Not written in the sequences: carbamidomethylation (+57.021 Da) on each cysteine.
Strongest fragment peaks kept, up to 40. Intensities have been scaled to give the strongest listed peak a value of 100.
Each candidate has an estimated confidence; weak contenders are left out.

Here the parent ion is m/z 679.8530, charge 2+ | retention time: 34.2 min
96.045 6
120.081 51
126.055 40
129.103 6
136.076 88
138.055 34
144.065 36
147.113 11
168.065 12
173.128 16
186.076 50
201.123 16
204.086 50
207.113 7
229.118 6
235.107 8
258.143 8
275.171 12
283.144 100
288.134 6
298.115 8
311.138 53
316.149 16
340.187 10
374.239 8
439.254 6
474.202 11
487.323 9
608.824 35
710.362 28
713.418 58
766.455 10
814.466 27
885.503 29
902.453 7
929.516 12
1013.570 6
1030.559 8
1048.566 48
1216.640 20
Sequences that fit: {"FYYATPELVQK": 0.99}
Chemical formula: C66H95N13O18; Intensity explained: 57%; Bonds covered: 8 of 10; Measured neutral mass: 1357.691 Da; Order not shown by the fragments: F1-Y2, P6-E7
What each peak is: 283.144 (a2), 136.076 (Imm-Y), 713.418 (y6), 311.138 (b2), 120.081 (Imm-F), 1048.566 (y9), 885.503 (y8), 814.466 (y7), 275.171 (y2), 474.202 (b3), 147.113 (y1), 340.187 (int. PEL), 487.323 (y4), 374.239 (y3), 258.143 (y2-NH3), 1030.559 (y9-H2O), 235.107 (int. YA), 207.113 (int. YA-CO), 129.103 (y1-H2O), 439.254 (int. PELV)

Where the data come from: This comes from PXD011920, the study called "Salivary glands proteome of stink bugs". The sample: material: salivary glands (mature females); extract: soluble protein, trypsin digest. The digest was prepared with trypsin. Acquisition was done on Q Exactive Plus.